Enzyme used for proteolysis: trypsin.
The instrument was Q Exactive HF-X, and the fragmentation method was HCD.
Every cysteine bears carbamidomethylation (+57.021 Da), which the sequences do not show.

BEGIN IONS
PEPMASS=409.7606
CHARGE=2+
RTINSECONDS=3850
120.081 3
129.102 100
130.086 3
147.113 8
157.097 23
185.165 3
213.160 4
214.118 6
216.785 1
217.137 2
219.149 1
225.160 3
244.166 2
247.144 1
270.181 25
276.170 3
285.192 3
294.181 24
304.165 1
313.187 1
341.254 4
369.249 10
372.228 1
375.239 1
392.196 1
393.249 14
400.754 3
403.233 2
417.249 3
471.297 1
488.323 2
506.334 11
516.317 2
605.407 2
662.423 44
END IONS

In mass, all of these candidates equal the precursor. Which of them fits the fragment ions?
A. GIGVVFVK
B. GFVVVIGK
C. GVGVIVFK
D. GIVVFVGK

Which one? C, GVGVIVFK. Count the b and y ions that match: 2 for A, 3 for B, 9 for C and 4 for D.

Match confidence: confident, 99%
Fragment matches: imm(F) (120.081), a2 (129.102), y1-NH3 (130.086), y1 (147.113), b2 (157.097), int(VI-CO) (185.165), int(VI) (213.160), b3 (214.118), int(VF-CO) (219.149), int(VF) (247.144), int(GVI) (270.181), y2-H2O (276.170), a4 (285.192), y2 (294.181), b4 (313.187), int(VGVI) (369.249), y3-H2O (375.239), y3 (393.249), p-H2O(2+) (400.754), y4-H2O (488.323), y4 (506.334), y5 (605.407), y6 (662.423)